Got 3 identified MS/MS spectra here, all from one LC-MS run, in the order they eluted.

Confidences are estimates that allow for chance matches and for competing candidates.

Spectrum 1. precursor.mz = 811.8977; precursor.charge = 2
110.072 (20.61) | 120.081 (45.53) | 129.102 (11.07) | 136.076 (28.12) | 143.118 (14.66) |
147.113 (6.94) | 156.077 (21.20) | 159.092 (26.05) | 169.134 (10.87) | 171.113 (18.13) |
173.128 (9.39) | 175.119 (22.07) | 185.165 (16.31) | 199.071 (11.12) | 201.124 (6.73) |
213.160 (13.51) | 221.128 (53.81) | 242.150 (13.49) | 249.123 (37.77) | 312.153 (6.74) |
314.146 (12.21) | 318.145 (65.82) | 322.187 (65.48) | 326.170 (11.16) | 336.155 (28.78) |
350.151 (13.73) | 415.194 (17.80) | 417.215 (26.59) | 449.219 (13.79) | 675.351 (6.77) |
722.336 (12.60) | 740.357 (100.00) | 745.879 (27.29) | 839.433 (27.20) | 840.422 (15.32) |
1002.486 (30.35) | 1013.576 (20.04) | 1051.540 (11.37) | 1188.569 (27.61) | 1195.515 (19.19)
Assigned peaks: imm H 110.07 | imm F 120.08 | imm Y 136.08 | y1 156.08 | imm W 159.09 | int. VT-CO 173.13 | int. VT 201.12 | a2 221.13 | b2 249.12 | y3 314.15 | b3-H2O 318.15 | int. VPE 326.17 | b3 336.16 | int. WY 350.15 | y4 415.19 | b4-H2O 417.22 | int. VWY 449.22 | y7 740.36 | y8 839.43 | y9 1002.49 | y10 1188.57
Potential peptides:
1. TFSVWYVPEVTGTH (0.99)
Bond coverage: 9 of 13 | Stretches of unproven order: T1-F2, P8-V10, G12-T13

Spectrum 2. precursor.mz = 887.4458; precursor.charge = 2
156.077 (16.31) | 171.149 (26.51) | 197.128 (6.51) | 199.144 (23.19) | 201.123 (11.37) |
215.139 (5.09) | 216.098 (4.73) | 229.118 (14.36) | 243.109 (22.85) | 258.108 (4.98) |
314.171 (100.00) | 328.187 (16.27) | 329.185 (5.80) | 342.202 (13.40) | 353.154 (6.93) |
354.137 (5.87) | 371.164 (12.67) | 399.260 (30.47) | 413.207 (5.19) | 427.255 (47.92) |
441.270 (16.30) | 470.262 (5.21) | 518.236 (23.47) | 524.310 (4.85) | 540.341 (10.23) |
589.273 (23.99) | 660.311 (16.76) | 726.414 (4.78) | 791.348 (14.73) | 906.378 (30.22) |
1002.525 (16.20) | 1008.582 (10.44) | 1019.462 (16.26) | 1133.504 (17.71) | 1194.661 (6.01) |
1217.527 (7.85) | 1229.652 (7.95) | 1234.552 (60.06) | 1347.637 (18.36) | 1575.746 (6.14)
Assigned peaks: y1 156.08 | a2 171.15 | int. IT-H2O 197.13 | b2 199.14 | int. DL-CO 201.12 | int. IT 215.14 | int. TN 216.10 | int. DL 229.12 | y2 243.11 | b3 314.17 | int. VDL 328.19 | int. DLI 342.20 | y3-H2O 353.15 | y3-NH3 354.14 | y3 371.16 | a4 399.26 | b4 427.26 | int. VDLI 441.27 | y4 518.24 | b5 540.34 | y5 589.27 | y6 660.31 | y7 791.35 | y8 906.38 | y9 1019.46 | y10 1133.50 | y11-NH3 1217.53 | y11 1234.55 | y12 1347.64 | y14 1575.75
Potential peptides:
1. VVDLITNLDMAAFQSH (0.99)
Bond coverage: 14 of 15 | Stretches of unproven order: none

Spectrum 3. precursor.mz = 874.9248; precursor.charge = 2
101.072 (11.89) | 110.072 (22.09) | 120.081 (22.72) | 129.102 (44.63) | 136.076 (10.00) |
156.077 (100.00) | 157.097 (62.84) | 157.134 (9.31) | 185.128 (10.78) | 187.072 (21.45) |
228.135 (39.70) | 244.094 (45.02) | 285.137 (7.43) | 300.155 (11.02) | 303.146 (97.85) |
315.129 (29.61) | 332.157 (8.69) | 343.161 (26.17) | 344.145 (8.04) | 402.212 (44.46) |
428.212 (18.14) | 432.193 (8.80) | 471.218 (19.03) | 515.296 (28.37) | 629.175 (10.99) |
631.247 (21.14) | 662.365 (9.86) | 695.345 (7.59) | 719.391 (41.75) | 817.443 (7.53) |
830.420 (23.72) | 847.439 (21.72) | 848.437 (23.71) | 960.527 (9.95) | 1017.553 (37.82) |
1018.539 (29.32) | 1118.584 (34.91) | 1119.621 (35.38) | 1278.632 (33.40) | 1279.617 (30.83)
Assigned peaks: imm Q 101.07 | imm H 110.07 | imm F 120.08 | a1 129.10 | y1 156.08 | b1 157.10 | int. AD 187.07 | b2 228.14 | int. DQ 244.09 | y2 303.15 | int. ADQ 315.13 | b3 343.16 | y3 402.21 | int. C(+57.02)TGL 432.19 | b4 471.22 | y4 515.30 | b5 631.25 | y5 662.37 | y12-NH3++ 695.35 | y6 719.39 | y7-NH3 830.42 | y7 847.44 | y7 13C 848.44 | y8 960.53 | y9 1017.55 | y10 1118.58 | y11 1278.63
Potential peptides:
1. (+43.01)-LADQC(+57.02)TGLQGFLVFH (0.99)
Bond coverage: 14 of 14 | Stretches of unproven order: none

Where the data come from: Source species: Homo sapiens. Sample details: material: formalin-fixed paraffin-embedded tumor tissue; clinical group: diffuse large B-cell lymphoma; mixed: patient tumor and super-SILAC cell line standard; extract: tryptic peptides, strong anion exchange fractionation. Precursors were fragmented using HCD.